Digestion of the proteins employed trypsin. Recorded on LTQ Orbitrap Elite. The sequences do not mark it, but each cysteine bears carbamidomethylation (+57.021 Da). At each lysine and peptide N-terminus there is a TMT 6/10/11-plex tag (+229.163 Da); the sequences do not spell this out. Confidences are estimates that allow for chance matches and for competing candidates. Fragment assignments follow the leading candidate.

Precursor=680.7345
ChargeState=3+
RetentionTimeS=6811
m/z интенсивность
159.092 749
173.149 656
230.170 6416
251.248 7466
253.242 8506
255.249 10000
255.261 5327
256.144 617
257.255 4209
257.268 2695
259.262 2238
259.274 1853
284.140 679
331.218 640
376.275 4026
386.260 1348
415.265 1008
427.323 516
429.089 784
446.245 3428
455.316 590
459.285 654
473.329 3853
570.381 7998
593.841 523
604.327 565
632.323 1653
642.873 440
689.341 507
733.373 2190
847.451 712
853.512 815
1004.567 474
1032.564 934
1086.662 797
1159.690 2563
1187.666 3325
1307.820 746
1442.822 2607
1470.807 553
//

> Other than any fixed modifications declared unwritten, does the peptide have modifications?
No modification to report.

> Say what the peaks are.
y1 at 376.275; y2 at 473.329; y3 at 570.381; y5 at 853.512; y7 at 1307.820; b1 at 331.218; b2 at 446.245; b3 at 632.323; b4 at 733.373; b7++ at 642.873; b8 at 1470.807; y2-H2O at 455.316; a3 at 604.327; a8 at 1442.822; W immonium at 159.092; whole tag at 230.170

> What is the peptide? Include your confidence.
TDWTPKPWPPK (confident)

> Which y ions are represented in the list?
y1, y2, y3, y5 and y7.